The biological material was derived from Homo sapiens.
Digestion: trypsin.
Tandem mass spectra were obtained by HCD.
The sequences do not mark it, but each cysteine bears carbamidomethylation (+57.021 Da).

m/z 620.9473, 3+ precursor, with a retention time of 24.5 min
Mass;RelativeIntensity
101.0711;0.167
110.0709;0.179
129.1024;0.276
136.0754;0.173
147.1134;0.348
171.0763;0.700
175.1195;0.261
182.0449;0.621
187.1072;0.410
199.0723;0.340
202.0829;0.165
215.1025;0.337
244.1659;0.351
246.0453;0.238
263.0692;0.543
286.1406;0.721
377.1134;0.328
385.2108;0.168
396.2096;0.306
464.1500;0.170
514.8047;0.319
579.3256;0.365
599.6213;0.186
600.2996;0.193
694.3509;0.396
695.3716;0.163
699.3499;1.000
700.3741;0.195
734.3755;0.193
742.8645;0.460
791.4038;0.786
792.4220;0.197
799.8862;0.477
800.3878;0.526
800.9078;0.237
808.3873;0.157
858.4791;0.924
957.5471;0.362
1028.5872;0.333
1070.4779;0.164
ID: DM(ox)NSPTDRHPDGYLAR, confident, 99%
PTMs: oxidation on M2; Molecular formula: C76H117N25O28S; Calculated monoisotopic mass: 1859.8221 Da; Error: -1.1 ppm; Share of listed intensity explained: 50%; Cleavages seen: 8 of 15; Protein's organism: Homo sapiens
Peak labels:
175.1195: y1
579.3256: y5
694.3509: y6
791.4038: y7
396.2096: y7^2+
600.2996: y10^2+
699.3499: y12^2+
742.8645: y13^2+
799.8862: y14^2+
263.0692: b2
377.1134: b3
464.1500: b4
199.0723: b2-CH4SO
286.1406: internal SPT
110.0709: imm H
136.0754: imm Y
800.3878: y14^2+ isotope